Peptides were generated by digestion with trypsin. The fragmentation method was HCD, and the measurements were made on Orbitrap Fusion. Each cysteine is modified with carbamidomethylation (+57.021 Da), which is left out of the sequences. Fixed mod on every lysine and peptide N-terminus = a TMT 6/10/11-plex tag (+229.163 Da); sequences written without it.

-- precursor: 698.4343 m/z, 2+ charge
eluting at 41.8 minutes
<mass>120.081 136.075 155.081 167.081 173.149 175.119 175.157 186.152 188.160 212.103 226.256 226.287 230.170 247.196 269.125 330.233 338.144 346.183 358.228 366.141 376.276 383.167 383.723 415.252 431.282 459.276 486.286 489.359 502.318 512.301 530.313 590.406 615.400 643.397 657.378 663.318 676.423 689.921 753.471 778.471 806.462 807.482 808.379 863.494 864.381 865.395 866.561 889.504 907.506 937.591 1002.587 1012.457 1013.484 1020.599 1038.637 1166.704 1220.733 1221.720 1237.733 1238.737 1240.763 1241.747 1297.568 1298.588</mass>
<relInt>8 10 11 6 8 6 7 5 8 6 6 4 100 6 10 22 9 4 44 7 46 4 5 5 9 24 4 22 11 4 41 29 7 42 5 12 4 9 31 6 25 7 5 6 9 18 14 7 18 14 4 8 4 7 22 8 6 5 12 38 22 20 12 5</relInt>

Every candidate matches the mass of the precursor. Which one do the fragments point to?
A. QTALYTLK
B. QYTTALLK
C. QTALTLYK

A, which is QTALYTLK. Totals of matched b and y ions: 14 for A, 6 for B and 10 for C.

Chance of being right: 99%
Marked peaks:
ion	m/z
tag ion	230.17
y1	376.28
b1	358.23
b4	643.40
b3	530.31
y4	753.47
y3	590.41
b5	806.46
b2	459.28
y2	489.36
y7	1038.64
a1	330.23
b6	907.51
y5	866.56
y6	937.59
a3	502.32
Imm-Y	136.08
a2	431.28
precursor-NH3²⁺	689.92
a4	615.40
b6-H2O	889.50
b7	1020.60
b3-H2O	512.30
b7-H2O	1002.59